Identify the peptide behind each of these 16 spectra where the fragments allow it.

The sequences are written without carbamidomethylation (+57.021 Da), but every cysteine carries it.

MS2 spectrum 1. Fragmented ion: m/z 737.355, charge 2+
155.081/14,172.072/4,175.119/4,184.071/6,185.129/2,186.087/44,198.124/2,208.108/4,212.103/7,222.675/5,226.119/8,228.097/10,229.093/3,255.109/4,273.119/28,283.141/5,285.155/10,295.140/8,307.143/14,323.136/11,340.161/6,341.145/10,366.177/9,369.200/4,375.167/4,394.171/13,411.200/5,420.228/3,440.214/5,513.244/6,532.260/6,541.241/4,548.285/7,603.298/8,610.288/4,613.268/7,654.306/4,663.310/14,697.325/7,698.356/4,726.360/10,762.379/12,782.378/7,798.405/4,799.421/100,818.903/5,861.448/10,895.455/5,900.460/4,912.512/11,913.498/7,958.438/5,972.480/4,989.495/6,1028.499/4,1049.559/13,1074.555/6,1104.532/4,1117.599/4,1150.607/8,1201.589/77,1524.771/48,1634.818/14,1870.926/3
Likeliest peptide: unidentified

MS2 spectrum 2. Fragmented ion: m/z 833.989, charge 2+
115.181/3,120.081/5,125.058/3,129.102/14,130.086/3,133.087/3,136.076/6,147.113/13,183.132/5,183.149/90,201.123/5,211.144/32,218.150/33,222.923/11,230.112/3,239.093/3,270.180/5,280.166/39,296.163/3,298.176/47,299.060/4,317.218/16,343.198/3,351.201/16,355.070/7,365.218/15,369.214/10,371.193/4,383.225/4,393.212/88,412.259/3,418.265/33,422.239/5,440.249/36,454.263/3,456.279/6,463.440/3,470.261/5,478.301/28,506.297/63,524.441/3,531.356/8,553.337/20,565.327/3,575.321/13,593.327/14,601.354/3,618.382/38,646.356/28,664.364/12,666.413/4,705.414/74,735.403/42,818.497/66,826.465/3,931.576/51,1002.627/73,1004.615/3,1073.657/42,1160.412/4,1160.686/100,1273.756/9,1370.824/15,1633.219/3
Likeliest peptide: not identified

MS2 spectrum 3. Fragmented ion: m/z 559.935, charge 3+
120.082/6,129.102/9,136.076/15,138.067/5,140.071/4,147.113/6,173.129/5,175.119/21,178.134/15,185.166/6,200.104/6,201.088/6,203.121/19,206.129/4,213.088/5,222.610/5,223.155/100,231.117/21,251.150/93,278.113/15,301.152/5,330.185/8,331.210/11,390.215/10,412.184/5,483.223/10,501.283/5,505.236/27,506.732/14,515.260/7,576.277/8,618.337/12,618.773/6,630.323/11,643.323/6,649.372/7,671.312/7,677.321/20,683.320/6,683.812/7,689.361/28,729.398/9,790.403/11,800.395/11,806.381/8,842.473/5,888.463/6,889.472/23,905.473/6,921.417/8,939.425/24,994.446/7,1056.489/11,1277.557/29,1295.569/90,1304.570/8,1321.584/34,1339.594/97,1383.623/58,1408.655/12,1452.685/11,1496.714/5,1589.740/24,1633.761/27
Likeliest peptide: no reliable match

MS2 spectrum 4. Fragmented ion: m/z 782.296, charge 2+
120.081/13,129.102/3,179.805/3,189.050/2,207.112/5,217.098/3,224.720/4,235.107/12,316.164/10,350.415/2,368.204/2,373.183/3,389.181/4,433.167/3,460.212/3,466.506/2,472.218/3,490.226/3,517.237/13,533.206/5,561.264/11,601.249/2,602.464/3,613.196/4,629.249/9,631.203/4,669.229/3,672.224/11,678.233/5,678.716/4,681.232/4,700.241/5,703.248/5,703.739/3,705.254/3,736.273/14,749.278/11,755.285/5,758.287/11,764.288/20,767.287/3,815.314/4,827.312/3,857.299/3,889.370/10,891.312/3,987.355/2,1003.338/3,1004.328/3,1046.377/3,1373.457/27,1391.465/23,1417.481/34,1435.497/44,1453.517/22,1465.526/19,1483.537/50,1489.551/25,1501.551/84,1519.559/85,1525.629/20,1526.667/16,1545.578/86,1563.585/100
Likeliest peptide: no reliable match

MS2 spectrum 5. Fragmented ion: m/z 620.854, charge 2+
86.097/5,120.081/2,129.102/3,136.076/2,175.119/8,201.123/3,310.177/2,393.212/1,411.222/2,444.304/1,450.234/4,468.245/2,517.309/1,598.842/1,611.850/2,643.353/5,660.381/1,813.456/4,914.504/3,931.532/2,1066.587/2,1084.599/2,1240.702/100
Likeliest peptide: [-17.0265]-QVVTGLSELRR
Probability correct: 99%
Annotation: 175.119 is y1, 444.304 is y3, 660.381 is y5, 931.532 is y8, 310.177 is b3, 411.222 is b4, 468.245 is b5, 1066.587 is b10, 643.353 is y5-NH3, 813.456 is y7-NH3, 914.504 is y8-NH3, 393.212 is b4-H2O, 450.234 is b5-H2O, 611.850 is p-H2O 2+, 1240.702 is p, 86.097 is L/I immonium

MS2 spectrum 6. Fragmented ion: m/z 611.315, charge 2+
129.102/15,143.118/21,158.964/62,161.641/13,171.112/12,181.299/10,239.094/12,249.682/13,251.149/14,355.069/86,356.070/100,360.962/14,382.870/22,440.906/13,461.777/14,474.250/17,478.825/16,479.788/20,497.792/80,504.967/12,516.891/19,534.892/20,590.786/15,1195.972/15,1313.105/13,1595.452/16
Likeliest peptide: unassigned

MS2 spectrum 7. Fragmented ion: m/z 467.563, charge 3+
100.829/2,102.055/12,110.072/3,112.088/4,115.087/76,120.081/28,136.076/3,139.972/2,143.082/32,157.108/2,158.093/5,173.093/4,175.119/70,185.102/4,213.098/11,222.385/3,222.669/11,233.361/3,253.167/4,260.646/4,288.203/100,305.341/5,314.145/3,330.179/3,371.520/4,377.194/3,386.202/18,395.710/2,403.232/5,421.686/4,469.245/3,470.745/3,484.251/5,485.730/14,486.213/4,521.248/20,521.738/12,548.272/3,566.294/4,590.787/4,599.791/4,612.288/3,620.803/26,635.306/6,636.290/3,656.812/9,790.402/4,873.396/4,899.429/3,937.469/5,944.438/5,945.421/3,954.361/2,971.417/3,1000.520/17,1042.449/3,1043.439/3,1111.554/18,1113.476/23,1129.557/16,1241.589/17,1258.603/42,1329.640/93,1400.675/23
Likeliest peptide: unknown

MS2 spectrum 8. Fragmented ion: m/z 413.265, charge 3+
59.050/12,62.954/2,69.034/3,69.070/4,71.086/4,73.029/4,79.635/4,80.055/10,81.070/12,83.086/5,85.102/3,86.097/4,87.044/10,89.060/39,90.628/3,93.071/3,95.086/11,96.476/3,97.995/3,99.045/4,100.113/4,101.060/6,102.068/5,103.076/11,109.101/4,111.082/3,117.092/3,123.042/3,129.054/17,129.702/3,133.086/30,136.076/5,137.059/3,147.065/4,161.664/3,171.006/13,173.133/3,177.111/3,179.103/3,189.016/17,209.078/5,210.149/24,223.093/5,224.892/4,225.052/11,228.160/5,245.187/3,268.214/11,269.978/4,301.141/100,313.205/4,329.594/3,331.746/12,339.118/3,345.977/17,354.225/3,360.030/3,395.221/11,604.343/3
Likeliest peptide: unknown

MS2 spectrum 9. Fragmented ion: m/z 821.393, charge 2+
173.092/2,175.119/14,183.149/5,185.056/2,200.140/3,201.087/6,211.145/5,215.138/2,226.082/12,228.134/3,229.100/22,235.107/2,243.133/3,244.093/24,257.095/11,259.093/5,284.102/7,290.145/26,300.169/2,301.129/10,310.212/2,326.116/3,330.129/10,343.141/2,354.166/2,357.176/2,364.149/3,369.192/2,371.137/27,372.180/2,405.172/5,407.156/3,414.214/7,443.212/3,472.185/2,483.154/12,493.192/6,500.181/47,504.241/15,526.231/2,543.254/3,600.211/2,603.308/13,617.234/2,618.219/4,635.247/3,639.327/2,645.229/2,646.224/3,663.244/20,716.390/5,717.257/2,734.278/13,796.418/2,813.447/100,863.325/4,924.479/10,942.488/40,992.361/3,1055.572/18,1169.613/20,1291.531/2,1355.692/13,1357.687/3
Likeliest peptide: no reliable match

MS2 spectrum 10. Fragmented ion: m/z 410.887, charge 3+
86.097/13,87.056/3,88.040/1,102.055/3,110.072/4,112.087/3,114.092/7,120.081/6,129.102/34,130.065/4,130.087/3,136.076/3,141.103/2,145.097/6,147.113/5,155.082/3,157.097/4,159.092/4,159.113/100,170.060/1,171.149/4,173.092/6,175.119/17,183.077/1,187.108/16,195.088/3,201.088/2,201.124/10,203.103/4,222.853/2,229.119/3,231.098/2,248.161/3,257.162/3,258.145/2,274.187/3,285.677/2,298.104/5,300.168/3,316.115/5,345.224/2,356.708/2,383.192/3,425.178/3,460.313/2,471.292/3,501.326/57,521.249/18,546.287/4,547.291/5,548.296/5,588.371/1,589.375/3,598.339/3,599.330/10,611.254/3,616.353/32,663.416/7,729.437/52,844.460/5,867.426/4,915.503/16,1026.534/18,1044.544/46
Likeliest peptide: not identified

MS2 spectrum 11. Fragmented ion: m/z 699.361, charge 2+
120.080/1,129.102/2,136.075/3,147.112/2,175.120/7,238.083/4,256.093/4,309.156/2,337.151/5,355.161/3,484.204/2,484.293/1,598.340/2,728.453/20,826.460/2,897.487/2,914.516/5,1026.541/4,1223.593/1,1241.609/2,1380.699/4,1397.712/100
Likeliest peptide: no reliable match

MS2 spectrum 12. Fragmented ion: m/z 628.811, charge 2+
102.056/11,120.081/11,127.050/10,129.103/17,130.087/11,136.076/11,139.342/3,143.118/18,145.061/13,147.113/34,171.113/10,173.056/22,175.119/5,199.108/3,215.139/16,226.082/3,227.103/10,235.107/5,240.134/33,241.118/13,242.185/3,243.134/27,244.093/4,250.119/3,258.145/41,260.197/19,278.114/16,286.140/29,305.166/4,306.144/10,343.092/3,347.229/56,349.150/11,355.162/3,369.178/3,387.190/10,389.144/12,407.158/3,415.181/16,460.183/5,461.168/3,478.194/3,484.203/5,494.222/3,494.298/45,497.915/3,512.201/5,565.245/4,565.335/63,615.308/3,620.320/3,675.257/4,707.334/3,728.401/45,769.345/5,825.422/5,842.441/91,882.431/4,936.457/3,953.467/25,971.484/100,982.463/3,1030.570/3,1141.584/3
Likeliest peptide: not identified

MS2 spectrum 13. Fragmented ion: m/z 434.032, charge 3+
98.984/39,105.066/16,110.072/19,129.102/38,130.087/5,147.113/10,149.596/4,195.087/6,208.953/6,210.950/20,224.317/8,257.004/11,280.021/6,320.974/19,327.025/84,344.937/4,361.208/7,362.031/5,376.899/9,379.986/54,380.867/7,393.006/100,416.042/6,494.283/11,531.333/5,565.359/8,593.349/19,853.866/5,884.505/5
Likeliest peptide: no peptide assigned

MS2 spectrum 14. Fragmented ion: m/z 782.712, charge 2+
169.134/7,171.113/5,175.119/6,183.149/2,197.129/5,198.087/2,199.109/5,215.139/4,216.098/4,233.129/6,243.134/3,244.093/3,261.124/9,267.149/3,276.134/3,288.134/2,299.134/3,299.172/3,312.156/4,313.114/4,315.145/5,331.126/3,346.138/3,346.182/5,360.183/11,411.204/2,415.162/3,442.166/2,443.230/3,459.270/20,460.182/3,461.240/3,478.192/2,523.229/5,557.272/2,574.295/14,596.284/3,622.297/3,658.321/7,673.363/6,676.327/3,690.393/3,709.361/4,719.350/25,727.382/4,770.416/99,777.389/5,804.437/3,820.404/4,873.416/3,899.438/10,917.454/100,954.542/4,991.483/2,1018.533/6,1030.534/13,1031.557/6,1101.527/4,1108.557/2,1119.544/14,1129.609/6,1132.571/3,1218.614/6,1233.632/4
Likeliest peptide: unidentified

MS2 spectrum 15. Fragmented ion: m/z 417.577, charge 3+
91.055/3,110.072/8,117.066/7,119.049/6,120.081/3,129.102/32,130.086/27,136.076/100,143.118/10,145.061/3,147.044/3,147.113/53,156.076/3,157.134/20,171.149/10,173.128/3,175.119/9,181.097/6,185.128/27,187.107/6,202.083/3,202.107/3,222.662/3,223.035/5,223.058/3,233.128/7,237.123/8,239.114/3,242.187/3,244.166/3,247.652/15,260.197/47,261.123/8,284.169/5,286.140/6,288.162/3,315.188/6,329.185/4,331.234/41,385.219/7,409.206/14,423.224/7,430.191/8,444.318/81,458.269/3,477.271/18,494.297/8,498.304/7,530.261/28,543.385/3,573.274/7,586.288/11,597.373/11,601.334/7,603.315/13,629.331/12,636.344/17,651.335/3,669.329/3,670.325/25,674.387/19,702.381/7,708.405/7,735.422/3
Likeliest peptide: no confident match

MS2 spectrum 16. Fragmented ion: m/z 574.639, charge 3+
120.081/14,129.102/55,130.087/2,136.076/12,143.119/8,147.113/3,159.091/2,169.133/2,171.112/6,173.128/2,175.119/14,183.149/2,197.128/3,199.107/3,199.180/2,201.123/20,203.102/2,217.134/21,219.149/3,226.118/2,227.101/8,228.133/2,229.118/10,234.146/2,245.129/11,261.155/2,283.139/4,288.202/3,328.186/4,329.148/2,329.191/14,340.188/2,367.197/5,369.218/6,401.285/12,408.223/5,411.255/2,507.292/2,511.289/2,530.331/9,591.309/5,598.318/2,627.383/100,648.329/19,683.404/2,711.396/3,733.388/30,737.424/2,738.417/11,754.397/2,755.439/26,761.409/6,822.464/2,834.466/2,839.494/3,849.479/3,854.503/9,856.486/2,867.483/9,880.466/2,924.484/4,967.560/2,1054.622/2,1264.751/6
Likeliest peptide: no confident match

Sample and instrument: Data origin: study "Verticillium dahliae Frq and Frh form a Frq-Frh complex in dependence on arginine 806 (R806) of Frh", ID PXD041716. Species sampled: Verticillium dahliae JR2. The study tests whether the clock proteins Frq and Frh of the plant pathogenic fungus Verticillium dahliae form a complex, and whether this depends on arginine 806 of Frh. GFP pull-downs from strains expressing Frh-GFP or Frh(R806H)-GFP were compared with a wild-type control carrying free GFP, in three biological replicates. For digestion, trypsin was used. Measurements were performed with Q Exactive HF as the instrument. Where isotope peaks gave a fragment's charge, it was converted to its singly charged m/z.